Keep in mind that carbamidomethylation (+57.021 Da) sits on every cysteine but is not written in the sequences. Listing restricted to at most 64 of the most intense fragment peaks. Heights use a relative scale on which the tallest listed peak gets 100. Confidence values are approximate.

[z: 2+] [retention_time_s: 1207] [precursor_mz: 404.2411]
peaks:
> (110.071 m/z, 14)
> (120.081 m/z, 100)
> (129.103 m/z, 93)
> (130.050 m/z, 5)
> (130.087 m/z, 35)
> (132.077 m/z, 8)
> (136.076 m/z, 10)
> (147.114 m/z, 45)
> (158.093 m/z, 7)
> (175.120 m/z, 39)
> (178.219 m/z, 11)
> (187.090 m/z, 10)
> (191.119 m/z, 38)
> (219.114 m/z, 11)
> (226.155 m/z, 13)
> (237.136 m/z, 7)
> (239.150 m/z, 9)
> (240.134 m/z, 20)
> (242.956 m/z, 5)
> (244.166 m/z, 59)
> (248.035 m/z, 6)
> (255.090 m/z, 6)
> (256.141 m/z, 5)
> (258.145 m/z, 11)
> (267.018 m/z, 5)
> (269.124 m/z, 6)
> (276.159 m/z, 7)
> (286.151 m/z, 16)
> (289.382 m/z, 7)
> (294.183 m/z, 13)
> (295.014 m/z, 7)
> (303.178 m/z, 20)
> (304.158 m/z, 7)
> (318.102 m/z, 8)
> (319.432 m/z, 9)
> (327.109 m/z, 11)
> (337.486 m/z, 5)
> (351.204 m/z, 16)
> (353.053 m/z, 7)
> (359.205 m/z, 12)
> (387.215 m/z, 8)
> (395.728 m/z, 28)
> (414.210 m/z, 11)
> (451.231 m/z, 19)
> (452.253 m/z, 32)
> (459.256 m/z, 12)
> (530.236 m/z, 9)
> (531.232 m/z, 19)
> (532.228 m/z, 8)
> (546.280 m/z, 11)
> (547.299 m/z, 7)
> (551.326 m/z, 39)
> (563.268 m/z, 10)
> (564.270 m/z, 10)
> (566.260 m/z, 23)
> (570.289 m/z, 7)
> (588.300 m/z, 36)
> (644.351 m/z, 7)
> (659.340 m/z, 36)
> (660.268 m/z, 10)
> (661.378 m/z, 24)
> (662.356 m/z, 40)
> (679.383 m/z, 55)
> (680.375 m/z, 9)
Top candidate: KQVTGFK (prob. 99%)
Molecular formula: C37H62N10O10 | Error: +3.2 ppm | Protein: Sorting nexin-18 (Snx18, Q91ZR2) | Taxon: Mus musculus | Order not shown by the fragments: none
Interpreted peaks: imm(F) (120.08) | y1-H2O (129.10) | y6 (679.38) | y1 (147.11) | y6-NH3 (662.36) | y5 (551.33) | y1-NH3 (130.09) | y4 (452.25) | precursor-NH3++ (395.73) | b6 (661.38) | b2-NH3 (240.13) | y3 (351.20) | y2 (294.18) | int(VTG) (258.15) | b2-H2O (239.15) | b6-NH3 (644.35)

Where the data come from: Source species: Mus musculus. Recorded for this sample: strain: MIN6; material: small extracellular vesicles from beta cells. The protein sample was treated with trypsin for digestion. The peptide ions were fragmented by HCD; the mass spectrometer was Orbitrap Fusion Lumos.